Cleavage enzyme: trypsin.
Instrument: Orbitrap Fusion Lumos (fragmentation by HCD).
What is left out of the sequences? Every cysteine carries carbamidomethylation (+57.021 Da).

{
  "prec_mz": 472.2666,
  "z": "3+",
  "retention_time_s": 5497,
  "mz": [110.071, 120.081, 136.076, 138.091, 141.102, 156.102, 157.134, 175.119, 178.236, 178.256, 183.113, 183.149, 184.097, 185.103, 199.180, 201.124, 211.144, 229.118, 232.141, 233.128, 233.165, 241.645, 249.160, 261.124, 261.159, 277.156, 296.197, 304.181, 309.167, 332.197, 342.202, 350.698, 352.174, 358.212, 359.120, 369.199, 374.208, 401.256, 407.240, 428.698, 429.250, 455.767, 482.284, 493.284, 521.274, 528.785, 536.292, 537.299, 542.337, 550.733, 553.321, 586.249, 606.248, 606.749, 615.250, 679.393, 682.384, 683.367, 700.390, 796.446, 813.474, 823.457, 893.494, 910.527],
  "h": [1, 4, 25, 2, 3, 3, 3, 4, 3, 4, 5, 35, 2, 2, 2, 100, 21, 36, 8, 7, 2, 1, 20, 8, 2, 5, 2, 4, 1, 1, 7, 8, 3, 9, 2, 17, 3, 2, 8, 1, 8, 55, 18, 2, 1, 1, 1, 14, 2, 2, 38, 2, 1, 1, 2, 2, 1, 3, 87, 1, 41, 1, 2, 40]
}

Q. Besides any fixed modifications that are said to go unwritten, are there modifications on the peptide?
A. None to report.

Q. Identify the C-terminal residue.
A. Arginine (R)

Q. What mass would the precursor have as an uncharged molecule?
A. (m/z − 1.00728) × 3 = 1413.778 Da.

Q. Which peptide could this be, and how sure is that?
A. {"DLIYPLFAIHGR": 0.99}

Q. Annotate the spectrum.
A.
110.071	H immonium
120.081	F immonium
136.076	Y immonium
175.119	y1
183.149	int(PL-CO)
185.103	y3++
201.124	a2
211.144	int(PL)
229.118	b2
232.141	y2
233.128	int(YP-CO)
233.165	int(LF-CO)
241.645	y4++
249.160	int(IY-CO)
261.124	int(YP)
261.159	int(LF)
277.156	int(IY)
332.197	int(LFA)
342.202	b3
350.698	y6++
352.174	y3-NH3
358.212	int(PLF)
369.199	y3
374.208	int(IYP)
407.240	y7++
429.250	int(PLFA)
455.767	y8++
482.284	y4
521.274	int(YPLF)
528.785	y9-NH3++
536.292	y5-NH3
537.299	y9++
542.337	int(PLFAI)
553.321	y5
679.393	int(PLFAIH)
683.367	y6-NH3
700.390	y6
796.446	y7-NH3
813.474	y7
893.494	y8-NH3
910.527	y8

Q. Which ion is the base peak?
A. The ion a2 accounts for m/z 201.124: the first 2 residues (DL), charge 1+, minus CO.

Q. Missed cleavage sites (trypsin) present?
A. It has none.

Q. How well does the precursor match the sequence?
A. Calculated m/z 472.2662 implies an error of +0.8 ppm.

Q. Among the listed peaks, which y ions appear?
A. y1, y2, y3, y4, y5, y6, y7, y8 and y9.